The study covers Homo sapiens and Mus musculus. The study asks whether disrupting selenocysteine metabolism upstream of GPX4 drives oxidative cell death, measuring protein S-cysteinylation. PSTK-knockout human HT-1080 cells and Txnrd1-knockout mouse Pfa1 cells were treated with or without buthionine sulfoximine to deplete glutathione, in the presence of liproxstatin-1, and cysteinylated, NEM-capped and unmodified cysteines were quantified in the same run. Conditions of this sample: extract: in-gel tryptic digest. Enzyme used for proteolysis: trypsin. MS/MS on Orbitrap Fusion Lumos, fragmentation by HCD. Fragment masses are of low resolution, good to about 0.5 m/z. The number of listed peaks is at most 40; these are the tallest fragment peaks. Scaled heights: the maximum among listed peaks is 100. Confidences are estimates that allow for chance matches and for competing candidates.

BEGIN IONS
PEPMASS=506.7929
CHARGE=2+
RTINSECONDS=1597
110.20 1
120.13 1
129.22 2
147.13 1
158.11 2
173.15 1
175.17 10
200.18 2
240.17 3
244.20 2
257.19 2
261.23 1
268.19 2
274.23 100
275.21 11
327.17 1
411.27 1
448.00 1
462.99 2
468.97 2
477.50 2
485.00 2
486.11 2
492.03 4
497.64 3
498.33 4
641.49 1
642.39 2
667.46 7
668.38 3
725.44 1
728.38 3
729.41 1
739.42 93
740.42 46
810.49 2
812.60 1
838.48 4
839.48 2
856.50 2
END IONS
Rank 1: EPKLEAAVR
Confidence: 75%
Competing matches: another sequence or form (confidence 25%)
Labelled peaks:
  175.17 y1 +R
  274.23 y2 +V
  668.38 b6
  739.42 b7 +A
  838.48 b8 +V
  257.19 y2-NH3
  740.42 b7 isotope
  839.48 b8 isotope